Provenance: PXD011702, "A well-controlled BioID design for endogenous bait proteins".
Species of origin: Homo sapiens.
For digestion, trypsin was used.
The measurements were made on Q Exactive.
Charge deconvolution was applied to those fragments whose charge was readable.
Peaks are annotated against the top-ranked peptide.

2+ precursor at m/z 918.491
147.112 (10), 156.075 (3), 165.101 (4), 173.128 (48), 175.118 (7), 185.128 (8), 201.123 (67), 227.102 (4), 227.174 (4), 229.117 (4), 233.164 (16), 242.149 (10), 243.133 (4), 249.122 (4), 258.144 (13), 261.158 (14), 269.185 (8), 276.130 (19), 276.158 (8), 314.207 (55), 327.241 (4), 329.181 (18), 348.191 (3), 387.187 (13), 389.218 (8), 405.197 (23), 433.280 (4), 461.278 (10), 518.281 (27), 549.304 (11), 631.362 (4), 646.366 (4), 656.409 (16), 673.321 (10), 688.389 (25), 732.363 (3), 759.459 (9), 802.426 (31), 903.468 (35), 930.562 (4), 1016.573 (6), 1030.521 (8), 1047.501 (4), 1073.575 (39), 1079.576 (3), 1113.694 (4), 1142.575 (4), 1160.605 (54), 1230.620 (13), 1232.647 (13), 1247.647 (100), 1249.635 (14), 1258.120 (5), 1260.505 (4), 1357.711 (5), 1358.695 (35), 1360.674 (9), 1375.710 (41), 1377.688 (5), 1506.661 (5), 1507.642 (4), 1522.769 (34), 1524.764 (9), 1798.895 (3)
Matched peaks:
147.112 → y1
276.158 → y2
405.197 → y3
518.281 → y4
631.362 → y5
688.389 → y6
802.426 → y7
903.468 → y8
1016.573 → y9
1073.575 → y10
1160.605 → y11
1247.647 → y12
1375.710 → y13
1522.769 → y14
201.123 → b2
314.207 → b3
461.278 → b4
258.144 → y2-H2O
387.187 → y3-H2O
1230.620 → y12-NH3
1357.711 → y13-H2O
1358.695 → y13-NH3
173.128 → a2
433.280 → a4
227.174 → int IL
233.164 → int LF-CO
243.133 → int IE
261.158 → int LF
329.181 → int LTN
389.218 → int LFQ
Call: SILFQSSGLTNGIIEEK
P(correct): 99%
Backbone bonds with an ion: 15 of 16
Species: Homo sapiens
Neutral mass: 1834.967 Da
Order taken from the database: S1-I2